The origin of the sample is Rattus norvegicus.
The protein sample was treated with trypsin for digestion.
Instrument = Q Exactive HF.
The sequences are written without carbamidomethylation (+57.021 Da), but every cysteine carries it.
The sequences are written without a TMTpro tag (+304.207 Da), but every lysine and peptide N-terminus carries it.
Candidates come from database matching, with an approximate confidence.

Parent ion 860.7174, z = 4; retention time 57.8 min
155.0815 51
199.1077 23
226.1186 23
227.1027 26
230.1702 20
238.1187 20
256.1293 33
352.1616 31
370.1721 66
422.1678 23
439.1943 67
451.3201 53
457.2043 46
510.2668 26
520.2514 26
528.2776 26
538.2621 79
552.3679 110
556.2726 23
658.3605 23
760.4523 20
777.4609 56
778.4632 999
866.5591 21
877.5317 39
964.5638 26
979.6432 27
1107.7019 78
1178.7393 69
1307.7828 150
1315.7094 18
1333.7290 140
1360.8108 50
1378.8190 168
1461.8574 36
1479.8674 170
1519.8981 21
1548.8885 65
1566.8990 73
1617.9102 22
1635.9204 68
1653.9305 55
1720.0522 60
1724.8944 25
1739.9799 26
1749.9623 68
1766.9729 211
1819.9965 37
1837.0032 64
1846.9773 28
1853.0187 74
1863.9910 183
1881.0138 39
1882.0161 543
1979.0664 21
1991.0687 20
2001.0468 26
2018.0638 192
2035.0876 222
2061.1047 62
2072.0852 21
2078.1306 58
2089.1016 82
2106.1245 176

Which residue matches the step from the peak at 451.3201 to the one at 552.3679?
The difference is 101.0478, which corresponds to threonine (T), residue mass 101.0477.

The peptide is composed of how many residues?
It has 25 residues.

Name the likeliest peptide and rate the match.
KELQAEATSSNNPGAPGTNSVPETK
Posterior probability: 99%
Runners-up: none in contention

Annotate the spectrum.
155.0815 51 PG internal
199.1077 23 PE-CO internal
226.1186 23 PGA internal
227.1027 26 PE internal
230.1702 20 ?
238.1187 20 PGT-H2O internal
256.1293 33 PGT internal
352.1616 31 ?
370.1721 66 PGTN internal
422.1678 23 ?
439.1943 67 ?
451.3201 53 y1
457.2043 46 PGTNS internal
510.2668 26 ?
520.2514 26 ?
528.2776 26 ?
538.2621 79 ?
552.3679 110 y2
556.2726 23 PGTNSV internal
658.3605 23 y10-H2O^2
760.4523 20 y4-H2O
777.4609 56 ?
778.4632 999 y4
866.5591 21 b2
877.5317 39 y5
964.5638 26 y6
979.6432 27 b3
1107.7019 78 b4
1178.7393 69 b5
1307.7828 150 b6
1315.7094 18 y10-H2O
1333.7290 140 y10
1360.8108 50 b7-H2O
1378.8190 168 b7
1461.8574 36 b8-H2O
1479.8674 170 b8
1519.8981 21 ?
1548.8885 65 b9-H2O
1566.8990 73 b9
1617.9102 22 ?
1635.9204 68 b10-H2O
1653.9305 55 b10
1720.0522 60 ?
1724.8944 25 ?
1739.9799 26 ?
1749.9623 68 b11-H2O
1766.9729 211 ?
1819.9965 37 ?
1837.0032 64 ?
1846.9773 28 ?
1853.0187 74 ?
1863.9910 183 b12-H2O
1881.0138 39 ?
1882.0161 543 b12
1979.0664 21 b13
1991.0687 20 ?
2001.0468 26 ?
2018.0638 192 b14-H2O
2035.0876 222 ?
2061.1047 62 ?
2072.0852 21 ?
2078.1306 58 ?
2089.1016 82 b15-H2O
2106.1245 176 ?

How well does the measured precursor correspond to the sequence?
Theoretical m/z 860.7176; mass error -0.2 ppm.

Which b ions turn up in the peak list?
b2, b3, b4, b5, b6, b7, b8, b9, b10, b12 and b13.